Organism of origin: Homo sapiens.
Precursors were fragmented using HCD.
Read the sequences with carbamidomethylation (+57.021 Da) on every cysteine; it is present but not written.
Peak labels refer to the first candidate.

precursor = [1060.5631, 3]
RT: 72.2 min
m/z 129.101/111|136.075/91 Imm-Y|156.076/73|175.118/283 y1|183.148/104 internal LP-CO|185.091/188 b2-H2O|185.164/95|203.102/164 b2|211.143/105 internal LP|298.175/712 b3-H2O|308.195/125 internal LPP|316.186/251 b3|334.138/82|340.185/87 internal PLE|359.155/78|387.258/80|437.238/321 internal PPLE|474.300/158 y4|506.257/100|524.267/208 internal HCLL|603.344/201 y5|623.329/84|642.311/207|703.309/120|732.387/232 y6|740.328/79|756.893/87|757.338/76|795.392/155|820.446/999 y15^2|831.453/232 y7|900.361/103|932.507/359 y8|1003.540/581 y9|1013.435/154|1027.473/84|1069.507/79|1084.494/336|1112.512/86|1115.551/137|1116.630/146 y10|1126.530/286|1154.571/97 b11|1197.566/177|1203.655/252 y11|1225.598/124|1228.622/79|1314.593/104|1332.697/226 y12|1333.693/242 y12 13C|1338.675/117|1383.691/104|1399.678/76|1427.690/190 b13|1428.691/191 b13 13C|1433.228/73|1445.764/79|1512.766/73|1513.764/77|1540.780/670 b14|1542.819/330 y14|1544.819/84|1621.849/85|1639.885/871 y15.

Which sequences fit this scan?
1. TTLVGGPEYVHCLLPPLESLATVEETVVR (prob. 99%)

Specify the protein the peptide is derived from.
Serine/threonine-protein phosphatase 2A 65 kDa regulatory subunit A alpha isoform (PPP2R1A, P30153), residues 77 to 105.

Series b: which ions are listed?
b2, b3, b11, b13 and b14.

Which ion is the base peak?
m/z 820.446 corresponds to y15^2, i.e. the last 15 residues (PPLESLATVEETVVR), charge 2+.